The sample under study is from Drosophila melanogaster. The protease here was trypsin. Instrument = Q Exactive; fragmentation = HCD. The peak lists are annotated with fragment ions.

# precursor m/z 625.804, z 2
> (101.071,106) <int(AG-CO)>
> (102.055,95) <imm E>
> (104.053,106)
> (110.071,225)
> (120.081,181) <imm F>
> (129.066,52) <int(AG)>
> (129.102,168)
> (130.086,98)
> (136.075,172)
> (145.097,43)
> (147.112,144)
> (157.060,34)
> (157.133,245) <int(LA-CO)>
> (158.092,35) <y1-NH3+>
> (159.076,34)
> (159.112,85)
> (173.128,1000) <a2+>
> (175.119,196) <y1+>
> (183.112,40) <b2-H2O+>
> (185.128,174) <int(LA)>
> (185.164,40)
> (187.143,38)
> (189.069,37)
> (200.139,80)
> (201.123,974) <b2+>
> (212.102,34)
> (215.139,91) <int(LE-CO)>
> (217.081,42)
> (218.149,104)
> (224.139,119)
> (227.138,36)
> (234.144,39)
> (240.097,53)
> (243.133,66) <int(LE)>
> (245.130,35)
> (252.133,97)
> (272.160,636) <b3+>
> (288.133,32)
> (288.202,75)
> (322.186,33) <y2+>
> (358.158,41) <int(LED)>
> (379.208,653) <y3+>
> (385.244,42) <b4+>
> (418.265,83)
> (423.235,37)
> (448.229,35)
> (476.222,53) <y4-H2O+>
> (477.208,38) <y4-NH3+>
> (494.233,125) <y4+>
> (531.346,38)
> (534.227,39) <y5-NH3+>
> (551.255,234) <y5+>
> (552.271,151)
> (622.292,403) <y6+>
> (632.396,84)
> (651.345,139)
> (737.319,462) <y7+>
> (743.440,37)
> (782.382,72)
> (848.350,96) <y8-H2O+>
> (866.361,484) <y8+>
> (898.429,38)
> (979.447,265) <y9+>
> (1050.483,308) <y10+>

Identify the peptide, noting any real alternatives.
SLALEDAGN(deam)GFR
Match confidence: 0.99
Close rivals: none in contention

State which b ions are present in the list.
b2, b3 and b4.